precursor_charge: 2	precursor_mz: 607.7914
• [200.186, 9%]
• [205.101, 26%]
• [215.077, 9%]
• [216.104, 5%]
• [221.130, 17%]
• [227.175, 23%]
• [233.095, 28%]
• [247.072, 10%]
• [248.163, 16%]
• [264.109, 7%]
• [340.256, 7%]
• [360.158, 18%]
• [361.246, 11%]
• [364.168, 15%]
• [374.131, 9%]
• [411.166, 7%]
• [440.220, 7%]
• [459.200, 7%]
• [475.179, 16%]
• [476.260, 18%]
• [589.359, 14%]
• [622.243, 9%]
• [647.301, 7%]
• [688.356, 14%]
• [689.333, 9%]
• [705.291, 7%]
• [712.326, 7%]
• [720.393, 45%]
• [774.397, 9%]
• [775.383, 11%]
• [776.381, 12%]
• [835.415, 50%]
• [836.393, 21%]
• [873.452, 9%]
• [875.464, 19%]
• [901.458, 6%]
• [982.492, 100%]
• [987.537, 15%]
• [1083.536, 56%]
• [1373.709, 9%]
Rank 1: MTFDMLDLTK
Confidence: 0.99
Other candidates: -
Chemical formula: C53H87N11O17S2
Calculated mass: 1213.5723 Da
Precursor mass error: -3.3 ppm
Explained intensity: 52%
Backbone bonds with an ion: 7 of 9
Observed mass: 1213.568 Da
Labelled peaks: 205.101 = a2, 233.095 = b2, 248.163 = y2, 360.158 = int. DML, 361.246 = y3, 589.359 = y5, 720.393 = y6, 835.415 = y7, 982.492 = y8, 1083.536 = y9

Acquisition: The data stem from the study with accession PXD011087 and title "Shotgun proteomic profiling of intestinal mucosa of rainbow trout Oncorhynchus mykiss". The material is from Oncorhynchus mykiss. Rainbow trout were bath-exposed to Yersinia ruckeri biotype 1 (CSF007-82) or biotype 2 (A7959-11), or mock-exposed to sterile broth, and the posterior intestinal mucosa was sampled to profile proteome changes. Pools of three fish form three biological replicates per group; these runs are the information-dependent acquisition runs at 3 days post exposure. Experimental condition: material: posterior intestinal mucosa; treatment: mock exposure (sterile tryptic soya broth); time: 3 days post exposure; extract: FASP tryptic digest. Proteins were proteolysed with trypsin. Instrument used: TripleTOF 5600.